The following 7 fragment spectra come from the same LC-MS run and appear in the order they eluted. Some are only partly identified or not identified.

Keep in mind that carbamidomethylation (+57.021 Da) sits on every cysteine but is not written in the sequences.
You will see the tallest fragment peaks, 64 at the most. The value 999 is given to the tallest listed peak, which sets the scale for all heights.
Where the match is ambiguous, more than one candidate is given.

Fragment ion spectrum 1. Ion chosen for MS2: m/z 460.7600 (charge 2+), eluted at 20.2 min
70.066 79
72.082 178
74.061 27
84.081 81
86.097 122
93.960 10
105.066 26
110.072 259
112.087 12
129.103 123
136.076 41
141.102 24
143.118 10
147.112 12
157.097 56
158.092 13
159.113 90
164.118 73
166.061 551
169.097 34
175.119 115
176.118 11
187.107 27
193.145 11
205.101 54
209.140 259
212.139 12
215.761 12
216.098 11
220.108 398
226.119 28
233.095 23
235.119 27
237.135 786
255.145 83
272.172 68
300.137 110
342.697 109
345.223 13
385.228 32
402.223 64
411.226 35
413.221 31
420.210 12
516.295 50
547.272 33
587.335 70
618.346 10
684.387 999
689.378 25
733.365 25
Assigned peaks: 175.12 y1+ +R, 272.17 y2+ +P, 516.30 y4+ +MI, 587.34 y5+ +A, 684.39 y6+ +P, 342.70 y6++, 411.23 y7++ +H, 237.14 b2+ +VH, 158.09 y1-NH3+, 255.15 y2-NH3+, 209.14 a2+, 141.10 int. PA-CO, 169.10 int. PA, 235.12 int. HP, 300.14 int. PAM, 413.22 int. PAMI, 70.07 imm(P), 72.08 imm(V), 86.10 imm(L/I), 110.07 imm(H), 112.09 imm(R-NH3)
Likeliest peptide: VHPAMIPR
Conf.: 95%

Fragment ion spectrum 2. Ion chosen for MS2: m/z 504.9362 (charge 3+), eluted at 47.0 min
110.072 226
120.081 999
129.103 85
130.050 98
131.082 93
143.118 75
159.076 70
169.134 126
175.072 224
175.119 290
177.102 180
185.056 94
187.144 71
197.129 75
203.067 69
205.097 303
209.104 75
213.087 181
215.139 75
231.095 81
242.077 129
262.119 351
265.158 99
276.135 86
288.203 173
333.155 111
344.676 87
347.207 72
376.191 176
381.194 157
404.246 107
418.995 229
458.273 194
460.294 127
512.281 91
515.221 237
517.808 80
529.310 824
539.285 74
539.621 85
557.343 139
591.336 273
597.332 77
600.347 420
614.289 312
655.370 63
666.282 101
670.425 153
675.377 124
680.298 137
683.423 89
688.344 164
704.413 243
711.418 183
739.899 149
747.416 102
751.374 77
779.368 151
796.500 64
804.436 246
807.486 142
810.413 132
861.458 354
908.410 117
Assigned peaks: nothing assigned
Likeliest peptide: unknown
Several fragments fit a peptide of similar m/z: ARGDDVPVLMLTAR (3+), giving 175.12 y1+, 347.21 y3+, 515.22 b5+, 614.29 b6+, 704.41 y6+, 810.41 b8+

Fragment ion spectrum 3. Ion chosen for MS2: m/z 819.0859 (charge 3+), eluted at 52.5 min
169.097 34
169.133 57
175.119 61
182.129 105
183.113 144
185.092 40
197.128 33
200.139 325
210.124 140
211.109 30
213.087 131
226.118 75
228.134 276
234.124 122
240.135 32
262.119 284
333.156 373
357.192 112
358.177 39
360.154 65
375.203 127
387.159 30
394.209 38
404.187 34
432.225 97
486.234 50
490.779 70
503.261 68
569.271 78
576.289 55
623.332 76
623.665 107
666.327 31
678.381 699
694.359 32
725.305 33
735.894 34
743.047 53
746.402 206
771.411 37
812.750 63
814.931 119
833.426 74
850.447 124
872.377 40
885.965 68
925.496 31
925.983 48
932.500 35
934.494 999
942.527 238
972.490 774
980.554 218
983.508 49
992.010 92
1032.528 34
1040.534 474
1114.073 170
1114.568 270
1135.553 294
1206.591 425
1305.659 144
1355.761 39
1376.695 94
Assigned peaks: nothing assigned
Likeliest peptide: unidentified

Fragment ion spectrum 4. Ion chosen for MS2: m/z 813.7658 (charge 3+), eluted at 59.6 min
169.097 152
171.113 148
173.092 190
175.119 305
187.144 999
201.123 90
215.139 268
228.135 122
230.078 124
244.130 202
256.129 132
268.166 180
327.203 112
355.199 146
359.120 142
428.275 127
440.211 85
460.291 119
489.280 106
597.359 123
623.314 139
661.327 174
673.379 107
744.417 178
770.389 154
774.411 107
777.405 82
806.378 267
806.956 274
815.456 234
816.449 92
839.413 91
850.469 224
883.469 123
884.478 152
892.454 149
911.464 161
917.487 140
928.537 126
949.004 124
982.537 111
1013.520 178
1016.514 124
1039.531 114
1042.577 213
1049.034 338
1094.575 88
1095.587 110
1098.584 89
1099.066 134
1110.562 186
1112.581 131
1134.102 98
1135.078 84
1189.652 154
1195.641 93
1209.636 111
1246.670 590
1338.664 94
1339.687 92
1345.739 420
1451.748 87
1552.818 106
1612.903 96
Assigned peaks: nothing assigned
Likeliest peptide: no confident match
Several fragments fit a peptide of similar m/z: LGINDEVSPAVVGFNLAFHTLAR (3+), giving 171.11 b2+, 175.12 y1+, 460.29 y4+, 744.42 y6+, 815.46 y7+, 928.54 y8+, 1042.58 y9+, 1189.65 y10+, 1246.67 y11+, 1345.74 y12+, 1612.90 y15+

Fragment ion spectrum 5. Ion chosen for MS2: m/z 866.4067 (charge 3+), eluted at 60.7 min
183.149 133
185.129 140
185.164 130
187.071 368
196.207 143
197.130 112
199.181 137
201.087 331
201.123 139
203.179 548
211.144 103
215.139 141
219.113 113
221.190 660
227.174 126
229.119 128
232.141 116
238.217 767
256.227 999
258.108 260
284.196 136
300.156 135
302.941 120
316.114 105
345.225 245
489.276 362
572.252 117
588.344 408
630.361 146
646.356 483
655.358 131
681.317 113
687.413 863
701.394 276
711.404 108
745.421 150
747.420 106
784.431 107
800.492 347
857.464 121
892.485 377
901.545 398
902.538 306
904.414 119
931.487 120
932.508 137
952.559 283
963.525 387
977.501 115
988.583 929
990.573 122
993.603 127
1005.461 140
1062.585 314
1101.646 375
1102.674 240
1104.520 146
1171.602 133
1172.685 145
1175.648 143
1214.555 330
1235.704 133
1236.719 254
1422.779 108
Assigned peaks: nothing assigned
Likeliest peptide: none found
Several fragments fit a peptide of similar m/z: KPLLIIAEDIEGEALSTLVVNSIR (3+), giving 489.28 y4+, 588.34 y5+, 687.41 y6+, 901.55 y8+, 988.58 y9+, 993.60 b9+

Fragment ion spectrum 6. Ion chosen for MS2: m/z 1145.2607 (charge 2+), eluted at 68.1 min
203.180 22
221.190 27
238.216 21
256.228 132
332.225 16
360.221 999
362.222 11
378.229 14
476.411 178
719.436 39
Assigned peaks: nothing assigned
Likeliest peptide: unknown

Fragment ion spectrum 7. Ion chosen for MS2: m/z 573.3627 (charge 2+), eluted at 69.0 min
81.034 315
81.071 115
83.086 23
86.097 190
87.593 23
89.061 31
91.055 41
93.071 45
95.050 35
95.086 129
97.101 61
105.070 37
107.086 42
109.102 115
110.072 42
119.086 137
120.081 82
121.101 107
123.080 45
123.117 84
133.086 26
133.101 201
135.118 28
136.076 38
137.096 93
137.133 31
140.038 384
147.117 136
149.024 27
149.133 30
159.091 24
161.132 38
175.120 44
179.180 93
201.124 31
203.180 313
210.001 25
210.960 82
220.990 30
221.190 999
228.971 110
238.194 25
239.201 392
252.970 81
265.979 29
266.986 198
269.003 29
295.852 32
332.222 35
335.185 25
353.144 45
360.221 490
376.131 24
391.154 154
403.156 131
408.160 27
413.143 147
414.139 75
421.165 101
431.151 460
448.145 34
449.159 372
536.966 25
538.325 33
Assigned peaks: nothing assigned
Likeliest peptide: none found

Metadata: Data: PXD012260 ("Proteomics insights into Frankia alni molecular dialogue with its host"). Species: Frankia alni ACN14a. The sample: strain: ACN14a. Proteins were proteolysed with trypsin. Measurements were performed with Q Exactive as the instrument.